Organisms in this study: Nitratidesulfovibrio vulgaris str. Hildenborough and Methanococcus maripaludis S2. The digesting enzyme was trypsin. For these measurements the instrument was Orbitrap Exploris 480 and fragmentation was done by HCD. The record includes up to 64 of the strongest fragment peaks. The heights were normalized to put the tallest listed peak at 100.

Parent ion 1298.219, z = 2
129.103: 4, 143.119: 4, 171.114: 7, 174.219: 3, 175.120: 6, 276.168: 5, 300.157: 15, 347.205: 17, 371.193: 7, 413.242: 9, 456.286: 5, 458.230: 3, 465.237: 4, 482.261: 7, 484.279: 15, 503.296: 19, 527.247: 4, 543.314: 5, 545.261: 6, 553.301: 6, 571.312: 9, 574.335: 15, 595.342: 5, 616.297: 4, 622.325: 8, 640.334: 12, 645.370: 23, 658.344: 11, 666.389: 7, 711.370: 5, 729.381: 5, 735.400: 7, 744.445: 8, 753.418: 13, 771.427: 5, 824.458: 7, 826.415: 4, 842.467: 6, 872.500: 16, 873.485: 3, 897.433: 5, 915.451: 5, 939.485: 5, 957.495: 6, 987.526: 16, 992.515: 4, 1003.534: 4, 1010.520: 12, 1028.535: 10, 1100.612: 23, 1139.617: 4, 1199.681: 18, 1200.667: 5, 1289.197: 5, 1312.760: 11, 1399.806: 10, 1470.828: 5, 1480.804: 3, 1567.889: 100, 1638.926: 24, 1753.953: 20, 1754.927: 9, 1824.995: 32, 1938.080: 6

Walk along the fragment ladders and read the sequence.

With a charge of 2+, the precursor at m/z 1298.219 amounts to 2594.423 Da as a neutral molecule.

The y-ion series, read from the C-terminus, with a start of 19.018 (water plus a proton):
y1 175.120: +156.102 = R
y2 276.168: +101.048 = T
y3 347.205: +71.037 = A
y? 503.296: +156.091 = a gap that could be R, or G + V
y? 574.335: +71.039 = A
y? 645.370: +71.035 = A
y? 744.445: +99.075 = V
y? 872.500: +128.055 = Q
y? 987.526: +115.026 = D
y? 1100.612: +113.086 = L/I
y? 1199.681: +99.069 = V
y? 1312.760: +113.079 = L/I
y? 1399.806: +87.046 = S
y? 1470.828: +71.022 = A
y? 1567.889: +97.061 = P
y? 1638.926: +71.037 = A
y? 1753.953: +115.027 = D
y? 1824.995: +71.042 = A
y? 1938.080: +113.085 = L/I
Last y ion to MH+: 657.35 = a stretch that the mass alone does not identify

b ions: N-terminus first, starting mass one proton (1.007):
b2 171.114: +170.107 = a gap that could be A + V, or G + L/I
b3 300.157: +129.043 = E
b4 413.242: +113.085 = L/I
b5 484.279: +71.037 = A
b6 571.312: +87.033 = S
b7 658.344: +87.032 = S
b8 771.427: +113.083 = L/I
b9 842.467: +71.040 = A
b10 957.495: +115.028 = D
b11 1028.535: +71.040 = A

These singly charged ions give only part of the sequence: [170.107 Da]ELASSLADAPASLVLDQVAA[156.091 Da]ATR. Each L may be isoleucine.

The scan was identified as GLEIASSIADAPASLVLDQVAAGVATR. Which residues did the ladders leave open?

Gap 170.107 -> GL (170.106)
Gap 156.091 -> GV (156.090)
Peptide mass: 2594.392 Da (calculated).

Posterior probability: 90%
Fragment ions: 175.120 y1+; 276.168 y2+; 347.205 y3+; 503.296 y5+; 574.335 y6+; 645.370 y7+; 744.445 y8+; 872.500 y9+; 987.526 y10+; 1100.612 y11+; 1199.681 y12+; 1312.760 y13+; 1399.806 y14+; 1470.828 y15+; 1567.889 y16+; 1638.926 y17+; 1753.953 y18+; 1824.995 y19+; 1938.080 y20+; 171.114 b2+; 300.157 b3+; 413.242 b4+; 484.279 b5+; 571.312 b6+; 658.344 b7+; 771.427 b8+; 842.467 b9+; 957.495 b10+; 1028.535 b11+; 553.301 b6-H2O+; 640.334 b7-H2O+; 753.418 b8-H2O+; 824.458 b9-H2O+; 939.485 b10-H2O+; 1010.520 b11-H2O+; 143.119 a2+; 456.286 a5+; 543.314 a6+; 1289.197 p-H2O++; 371.193 IADA internal